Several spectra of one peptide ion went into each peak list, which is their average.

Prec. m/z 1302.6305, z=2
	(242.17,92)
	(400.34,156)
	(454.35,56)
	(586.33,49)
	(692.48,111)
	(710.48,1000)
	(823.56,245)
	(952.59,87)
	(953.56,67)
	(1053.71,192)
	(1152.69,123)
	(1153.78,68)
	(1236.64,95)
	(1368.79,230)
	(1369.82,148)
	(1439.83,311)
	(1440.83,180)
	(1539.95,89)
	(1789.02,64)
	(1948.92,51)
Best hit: GEAGIVEC(cam)SYVASEVTELPFFATK [90%]
Mods: carbamidomethylation on C8
Molecular formula: C117H178N26O39S
Monoisotopic mass: 2603.2465 Da
Explained intensity: 92%
Order not shown by the fragments: G1-E7, S9-V11, S13-E14, P19-K24
Marked peaks:
	(242.17,92) "?"
	(400.34,156) "a5"
	(454.35,56) "?"
	(586.33,49) "?"
	(692.48,111) "y6-H2O"
	(710.48,1000) "y6"
	(823.56,245) "y7"
	(952.59,87) "y8"
	(953.56,67) "y8 isotope"
	(1053.71,192) "y9"
	(1152.69,123) "y10"
	(1153.78,68) "y10 isotope"
	(1236.64,95) "b12"
	(1368.79,230) "y12"
	(1369.82,148) "y12 isotope"
	(1439.83,311) "y13"
	(1440.83,180) "y13 isotope"
	(1539.95,89) "?"
	(1789.02,64) "y16"
	(1948.92,51) "y17"

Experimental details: Organism of origin: Zea mays. Spectra were acquired by HCD fragmentation. Expect fragment mass errors of up to 0.5 m/z.